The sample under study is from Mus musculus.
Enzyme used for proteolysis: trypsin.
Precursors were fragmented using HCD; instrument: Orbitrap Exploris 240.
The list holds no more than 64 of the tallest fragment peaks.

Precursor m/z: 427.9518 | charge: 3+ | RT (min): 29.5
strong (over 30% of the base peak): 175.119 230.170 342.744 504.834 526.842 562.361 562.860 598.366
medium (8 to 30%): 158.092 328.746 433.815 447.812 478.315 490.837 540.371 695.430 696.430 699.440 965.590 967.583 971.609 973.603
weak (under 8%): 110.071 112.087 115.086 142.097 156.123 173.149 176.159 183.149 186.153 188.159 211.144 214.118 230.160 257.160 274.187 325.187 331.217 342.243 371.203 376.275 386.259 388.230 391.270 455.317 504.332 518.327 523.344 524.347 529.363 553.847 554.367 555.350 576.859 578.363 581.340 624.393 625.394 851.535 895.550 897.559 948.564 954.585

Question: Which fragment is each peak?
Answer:
mz,ion
175.119,y1
274.187,y2
388.230,y3
598.366,y5
478.315,y6^2
342.744,b2^2
391.270,b3^2
447.812,b4^2
504.834,b5^2
554.367,b6^2
158.092,y1-NH3
257.160,y2-NH3
371.203,y3-NH3
581.340,y5-NH3
325.187,int PIN
112.087,imm. R-NH3
230.170,tag ion

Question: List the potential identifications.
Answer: (tmt)-PK(tmt)PINVR
Probability: 0.99

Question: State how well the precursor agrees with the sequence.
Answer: The deviation from the calculated m/z of 427.9518 is +0.1 ppm.

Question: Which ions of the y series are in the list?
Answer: y1, y2, y3, y5 and y6.

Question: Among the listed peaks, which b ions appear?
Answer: b2, b3, b4, b5 and b6.